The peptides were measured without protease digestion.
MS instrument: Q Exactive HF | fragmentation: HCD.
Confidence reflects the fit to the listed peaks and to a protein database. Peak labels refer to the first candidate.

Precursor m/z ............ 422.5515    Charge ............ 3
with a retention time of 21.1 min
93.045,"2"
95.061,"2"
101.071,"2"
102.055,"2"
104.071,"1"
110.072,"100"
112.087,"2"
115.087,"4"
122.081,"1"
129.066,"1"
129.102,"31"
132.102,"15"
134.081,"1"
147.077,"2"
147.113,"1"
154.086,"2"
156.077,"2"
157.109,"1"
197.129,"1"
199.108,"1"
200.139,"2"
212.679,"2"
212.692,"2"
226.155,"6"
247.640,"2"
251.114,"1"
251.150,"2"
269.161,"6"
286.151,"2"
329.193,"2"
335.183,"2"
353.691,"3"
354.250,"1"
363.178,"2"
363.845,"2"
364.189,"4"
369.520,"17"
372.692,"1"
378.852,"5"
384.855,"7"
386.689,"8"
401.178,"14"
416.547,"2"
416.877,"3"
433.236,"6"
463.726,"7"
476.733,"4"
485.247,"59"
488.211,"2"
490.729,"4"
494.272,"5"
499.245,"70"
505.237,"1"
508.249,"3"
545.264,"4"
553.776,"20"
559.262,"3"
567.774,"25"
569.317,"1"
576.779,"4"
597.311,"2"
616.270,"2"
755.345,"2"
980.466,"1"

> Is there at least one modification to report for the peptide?
No, none.

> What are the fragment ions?
132.102	y1 +L
269.161	y2 +H
494.272	y5 +PGA
247.640	y5^2
433.236	y8^2 +SQR
286.151	b2 +RE
401.178	b3 +D
488.211	b4 +S
616.270	b5 +Q
386.689	b6^2 +R
463.726	b8^2 +PG
499.245	b9^2 +A
567.774	b10^2 +H
251.150	y2-18
755.345	b6-17
490.729	b9-17^2
559.262	b10-17^2
416.547	precursor-18^3
416.877	precursor-17^3
129.066	int(GA)
363.178	int(PGAH)
101.071	Imm-Q
102.055	Imm-E
110.072	Imm-H
112.087	Imm-R-17

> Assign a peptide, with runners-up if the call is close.
REDSQRPGAHL (confident, 99%)

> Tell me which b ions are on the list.
b2, b3, b4, b5, b6, b8, b9 and b10.